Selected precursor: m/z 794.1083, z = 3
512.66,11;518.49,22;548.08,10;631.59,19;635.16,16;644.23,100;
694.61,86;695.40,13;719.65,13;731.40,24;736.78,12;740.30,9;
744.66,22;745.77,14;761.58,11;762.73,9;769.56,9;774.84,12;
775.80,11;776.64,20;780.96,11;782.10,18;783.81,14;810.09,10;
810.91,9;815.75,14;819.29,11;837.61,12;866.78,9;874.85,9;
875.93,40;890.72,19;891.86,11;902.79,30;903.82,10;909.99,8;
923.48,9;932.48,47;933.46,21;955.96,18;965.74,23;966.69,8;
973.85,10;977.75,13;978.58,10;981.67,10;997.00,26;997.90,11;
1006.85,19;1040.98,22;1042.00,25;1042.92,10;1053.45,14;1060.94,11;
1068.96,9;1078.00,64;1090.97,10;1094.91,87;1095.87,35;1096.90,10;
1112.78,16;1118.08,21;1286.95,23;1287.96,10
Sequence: LIAAFVTVHAAPESASALLELEK
Confidence: 99%
Mods: none
Chemical formula: C109H178N26O33
Precursor error: -0.8 ppm
Cleavages seen: 13 of 22
Residues whose order the peaks leave open: F5-A10, P12-E13, S16-A17
Identified fragments: 518.49 -> y4, 631.59 -> y5, 744.66 -> y6, 902.79 -> y8, 973.85 -> y9, 1060.94 -> y10, 1286.95 -> y12, 644.23 -> y12²⁺, 1006.85 -> y19²⁺, 1078.00 -> y21²⁺, 512.66 -> b10²⁺, 1094.91 -> b11, 548.08 -> b11²⁺, 740.30 -> b15²⁺, 819.29 -> b17²⁺, 875.93 -> b18²⁺, 932.48 -> b19²⁺, 997.00 -> b20²⁺, 1053.45 -> b21²⁺, 1118.08 -> b22²⁺, 783.81 -> y15²⁺ or b16²⁺, 815.75 -> b8 or y7, 903.82 -> y8 M+1, 1095.87 -> b11 M+1, 1287.96 -> y12 M+1

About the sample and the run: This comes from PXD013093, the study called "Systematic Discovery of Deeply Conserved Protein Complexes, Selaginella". Organism: Selaginella moellendorffii. Native extract in Tris/NaCl/NP40 buffer; SEC or triple-column ion exchange (PolyWax, PolyWax, PolyCAT) HPLC fractionation; SP3 or ultrafiltration buffer exchange, reduction/alkylation, trypsin digest, C18 desalting; 75 min data-dependent LC-MS/MS on Orbitrap Fusion/Lumos. Sample conditions: run type: fraction series; material: green tissue; extract: native protein extract, size exclusion chromatography; fraction: SEC fraction 23. Cleaved with trypsin. The mass spectrometer used for acquisition was Orbitrap Fusion Lumos. Fragment masses are of low resolution, good to about 0.5 m/z.